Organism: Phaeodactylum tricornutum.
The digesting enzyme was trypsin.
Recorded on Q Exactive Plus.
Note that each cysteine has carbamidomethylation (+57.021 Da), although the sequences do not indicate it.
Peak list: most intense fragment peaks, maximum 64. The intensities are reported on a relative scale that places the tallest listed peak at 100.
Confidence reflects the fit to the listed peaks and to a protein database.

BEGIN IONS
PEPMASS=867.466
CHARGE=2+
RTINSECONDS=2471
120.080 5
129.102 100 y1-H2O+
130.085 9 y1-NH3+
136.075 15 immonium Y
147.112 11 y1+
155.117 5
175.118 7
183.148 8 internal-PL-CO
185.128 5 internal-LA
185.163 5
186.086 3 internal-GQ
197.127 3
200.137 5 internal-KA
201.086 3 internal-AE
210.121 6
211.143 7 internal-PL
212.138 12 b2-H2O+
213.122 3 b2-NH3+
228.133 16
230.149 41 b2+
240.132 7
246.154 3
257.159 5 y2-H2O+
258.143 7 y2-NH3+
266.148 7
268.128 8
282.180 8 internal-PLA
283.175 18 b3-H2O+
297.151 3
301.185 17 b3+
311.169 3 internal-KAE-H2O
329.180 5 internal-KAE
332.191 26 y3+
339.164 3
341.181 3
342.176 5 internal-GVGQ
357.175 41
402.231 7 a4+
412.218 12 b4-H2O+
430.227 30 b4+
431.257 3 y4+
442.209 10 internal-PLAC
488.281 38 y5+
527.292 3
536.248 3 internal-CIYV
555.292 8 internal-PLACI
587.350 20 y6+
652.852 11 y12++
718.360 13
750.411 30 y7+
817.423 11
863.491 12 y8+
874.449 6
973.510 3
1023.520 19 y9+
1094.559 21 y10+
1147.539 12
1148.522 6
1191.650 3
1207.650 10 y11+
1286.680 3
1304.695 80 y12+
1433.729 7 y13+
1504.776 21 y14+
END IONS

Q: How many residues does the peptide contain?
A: Residue count: 16.

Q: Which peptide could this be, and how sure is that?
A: TKAEPLACIYVGVGQK
Match probability: 0.99
Could also be: none found

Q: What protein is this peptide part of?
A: ATP synthase subunit alpha (PTTT1_LOCUS15819, A0A8J9S2W4), residues 206 to 221 (not unique: other genes encoding it, 1).

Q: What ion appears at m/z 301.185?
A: At m/z 301.185 the ion is b3+, which denotes the first 3 residues (TKA), charge 1+.

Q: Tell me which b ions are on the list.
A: b2, b3 and b4.